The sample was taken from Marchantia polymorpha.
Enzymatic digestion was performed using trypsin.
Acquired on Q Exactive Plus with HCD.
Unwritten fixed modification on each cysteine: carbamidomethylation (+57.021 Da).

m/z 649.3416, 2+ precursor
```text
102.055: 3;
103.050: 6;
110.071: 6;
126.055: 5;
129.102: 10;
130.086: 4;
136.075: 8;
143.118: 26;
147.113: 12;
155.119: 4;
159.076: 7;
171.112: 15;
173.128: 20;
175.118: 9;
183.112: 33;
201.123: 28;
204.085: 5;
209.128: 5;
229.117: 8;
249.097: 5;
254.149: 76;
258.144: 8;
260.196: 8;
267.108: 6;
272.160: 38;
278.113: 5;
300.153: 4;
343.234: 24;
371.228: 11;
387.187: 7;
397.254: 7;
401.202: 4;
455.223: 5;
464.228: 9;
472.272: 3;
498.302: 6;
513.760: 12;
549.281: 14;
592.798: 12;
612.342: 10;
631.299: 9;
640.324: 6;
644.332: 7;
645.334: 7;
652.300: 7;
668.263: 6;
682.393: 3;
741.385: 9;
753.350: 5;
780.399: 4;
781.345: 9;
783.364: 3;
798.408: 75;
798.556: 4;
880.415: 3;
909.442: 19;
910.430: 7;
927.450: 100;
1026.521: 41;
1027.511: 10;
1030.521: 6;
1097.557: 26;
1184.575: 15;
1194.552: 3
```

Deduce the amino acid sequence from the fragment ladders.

Precursor neutral mass is 1296.669 Da (m/z 649.3416, charge state 2+).

y series from the C-terminal end, starting value H2O + H+ (19.018):
y1 147.113: +128.095 = K
y2 260.196: +113.083 = L/I
y3 397.254: +137.058 = H
y4 498.302: +101.048 = T
y5 612.342: +114.040 = N
y6 741.385: +129.043 = E
y7 798.408: +57.023 = G
y8 927.450: +129.042 = E
y9 1026.521: +99.071 = V
y10 1097.557: +71.036 = A
Subtracting the last y ion from MH+: 200.12 = maybe L/I + S, or T + V; order not shown

b series (read from the N-terminus; start 1.007, a proton):
b2 201.123: +200.116 = maybe L/I + S, or T + V; order not shown
b3 272.160: +71.037 = A
b4 371.228: +99.068 = V

Putting the steps together: <200.116>AVEGENTHLK. This is not a full sequence. Leu and Ile weigh the same, so both are written L.

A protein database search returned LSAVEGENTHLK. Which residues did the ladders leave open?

200.116: LS, 200.116 by calculation
Peptide mass: 1296.667 Da (calculated).

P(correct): 99%
Peak identities:
m/z 927.450: y8
m/z 254.149: b3-H2O
m/z 798.408: y7
m/z 1026.521: y9
m/z 272.160: b3
m/z 183.112: b2-H2O
m/z 201.123: b2
m/z 143.118: int. AV-CO
m/z 1097.557: y10
m/z 343.234: a4
m/z 173.128: a2
m/z 909.442: y8-H2O
m/z 171.112: int. AV
m/z 549.281: y10++
m/z 513.760: y9++
m/z 147.113: y1
m/z 592.798: y11++
m/z 371.228: b4
m/z 612.342: y5
m/z 129.102: y1-H2O
m/z 741.385: y6
m/z 464.228: y8++
m/z 258.144: int. SAV
m/z 229.117: int. VE
m/z 260.196: y2
m/z 387.187: int. SAVE
m/z 159.076: int. SA
m/z 910.430: y8-NH3
m/z 397.254: y3
m/z 110.071: immonium H
m/z 498.302: y4
m/z 455.223: y8-H2O++
m/z 300.153: int. AVE
m/z 130.086: y1-NH3
m/z 780.399: y7-H2O
m/z 102.055: immonium E